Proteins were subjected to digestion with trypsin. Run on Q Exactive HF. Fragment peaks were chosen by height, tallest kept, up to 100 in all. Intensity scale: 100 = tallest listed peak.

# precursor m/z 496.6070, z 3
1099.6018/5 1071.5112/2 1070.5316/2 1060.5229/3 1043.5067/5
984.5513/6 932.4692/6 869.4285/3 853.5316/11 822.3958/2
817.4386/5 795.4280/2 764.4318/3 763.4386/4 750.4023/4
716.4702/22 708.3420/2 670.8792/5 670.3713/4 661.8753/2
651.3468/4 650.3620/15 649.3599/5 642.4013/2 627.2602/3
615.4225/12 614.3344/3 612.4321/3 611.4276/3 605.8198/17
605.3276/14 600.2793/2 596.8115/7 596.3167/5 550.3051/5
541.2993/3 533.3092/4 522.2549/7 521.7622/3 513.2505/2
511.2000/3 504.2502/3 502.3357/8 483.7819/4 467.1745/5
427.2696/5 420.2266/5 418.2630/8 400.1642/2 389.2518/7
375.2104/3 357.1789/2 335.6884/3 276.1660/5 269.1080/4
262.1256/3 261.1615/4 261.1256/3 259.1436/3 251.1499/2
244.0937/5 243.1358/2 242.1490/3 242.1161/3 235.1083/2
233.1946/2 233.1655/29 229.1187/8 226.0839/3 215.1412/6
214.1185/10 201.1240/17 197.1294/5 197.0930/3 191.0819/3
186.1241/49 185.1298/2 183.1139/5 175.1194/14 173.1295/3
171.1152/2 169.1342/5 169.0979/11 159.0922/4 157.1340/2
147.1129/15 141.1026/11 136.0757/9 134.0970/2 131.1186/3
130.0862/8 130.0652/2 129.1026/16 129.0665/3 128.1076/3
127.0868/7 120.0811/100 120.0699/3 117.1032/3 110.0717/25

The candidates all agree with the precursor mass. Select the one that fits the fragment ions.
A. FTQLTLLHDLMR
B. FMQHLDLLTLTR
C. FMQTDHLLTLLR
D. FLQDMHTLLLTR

D.

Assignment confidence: 0.99
Explained peaks:
175.1194	y(1)
276.1660	y(2)
389.2518	y(3)
502.3357	y(4)
615.4225	y(5)
716.4702	y(6)
853.5316	y(7)
427.2696	y(7)²⁺
1099.6018	y(9)
550.3051	y(9)²⁺
614.3344	y(10)²⁺
670.8792	y(11)²⁺
261.1615	b(2)
504.2502	b(4)
259.1436	y(2)-NH3
186.1241	y(3)-H2O²⁺
418.2630	y(7)-H2O²⁺
483.7819	y(8)-H2O²⁺
541.2993	y(9)-H2O²⁺
605.3276	y(10)-H2O²⁺
605.8198	y(10)-NH3²⁺
661.8753	y(11)-H2O²⁺
233.1655	a(2)
197.1294	int(TL-H2O)
215.1412	int(TL)
244.0937	int(QD)
269.1080	int(MH)
357.1789	int(LQD)
110.0717	H immonium
120.0811	F immonium